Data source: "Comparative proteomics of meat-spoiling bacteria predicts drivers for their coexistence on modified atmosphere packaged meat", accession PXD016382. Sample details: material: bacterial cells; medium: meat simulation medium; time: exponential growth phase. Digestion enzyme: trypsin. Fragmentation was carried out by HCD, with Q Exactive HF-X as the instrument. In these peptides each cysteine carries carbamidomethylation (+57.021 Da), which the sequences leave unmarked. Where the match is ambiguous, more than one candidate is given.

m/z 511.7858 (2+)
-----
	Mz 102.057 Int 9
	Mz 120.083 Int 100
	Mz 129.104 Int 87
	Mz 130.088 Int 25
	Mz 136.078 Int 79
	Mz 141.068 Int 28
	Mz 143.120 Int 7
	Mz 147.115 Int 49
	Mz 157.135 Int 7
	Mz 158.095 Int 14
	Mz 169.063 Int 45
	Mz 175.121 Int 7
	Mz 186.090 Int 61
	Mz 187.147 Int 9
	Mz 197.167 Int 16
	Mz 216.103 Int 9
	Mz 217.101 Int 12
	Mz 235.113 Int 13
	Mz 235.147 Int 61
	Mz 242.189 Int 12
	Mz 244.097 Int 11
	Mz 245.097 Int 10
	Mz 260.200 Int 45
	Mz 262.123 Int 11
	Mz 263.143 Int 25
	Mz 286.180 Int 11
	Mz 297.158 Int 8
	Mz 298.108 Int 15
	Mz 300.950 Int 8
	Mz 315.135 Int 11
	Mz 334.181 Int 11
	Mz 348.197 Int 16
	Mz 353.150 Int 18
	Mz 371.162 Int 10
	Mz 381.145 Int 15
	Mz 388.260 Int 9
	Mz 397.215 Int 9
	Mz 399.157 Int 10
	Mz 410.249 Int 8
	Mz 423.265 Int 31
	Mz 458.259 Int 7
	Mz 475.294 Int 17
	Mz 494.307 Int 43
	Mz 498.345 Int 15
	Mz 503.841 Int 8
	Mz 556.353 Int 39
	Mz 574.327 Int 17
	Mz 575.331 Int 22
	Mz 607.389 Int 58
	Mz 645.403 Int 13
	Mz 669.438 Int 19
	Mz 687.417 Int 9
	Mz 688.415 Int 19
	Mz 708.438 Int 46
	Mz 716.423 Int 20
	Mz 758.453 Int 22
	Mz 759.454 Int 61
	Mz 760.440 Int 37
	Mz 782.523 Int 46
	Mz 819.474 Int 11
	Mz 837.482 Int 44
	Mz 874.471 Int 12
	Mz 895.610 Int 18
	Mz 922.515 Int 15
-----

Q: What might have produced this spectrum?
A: ANETLAYLK
Match confidence: very strong
Could also be: none close

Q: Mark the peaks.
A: y1 = 147.115, y2 = 260.200, y3 = 423.265, y4 = 494.307, y5 = 607.389, y6 = 708.438, y7 = 837.482, b2 = 186.090, b3 = 315.135, y1-H2O = 129.104, y1-NH3 = 130.088, y7-H2O = 819.474, b2-NH3 = 169.063, b3-NH3 = 298.108, b4-NH3 = 399.157, a2 = 158.095, internal-TLA = 286.180, internal-LAY = 348.197, E immonium = 102.057, Y immonium = 136.078
Apparently also in the isolation window: KIILPQAIK (2+, m/z 512.36): b2 = 242.189, y5 = 556.353, y6 = 669.438, y7 = 782.523, y8 = 895.610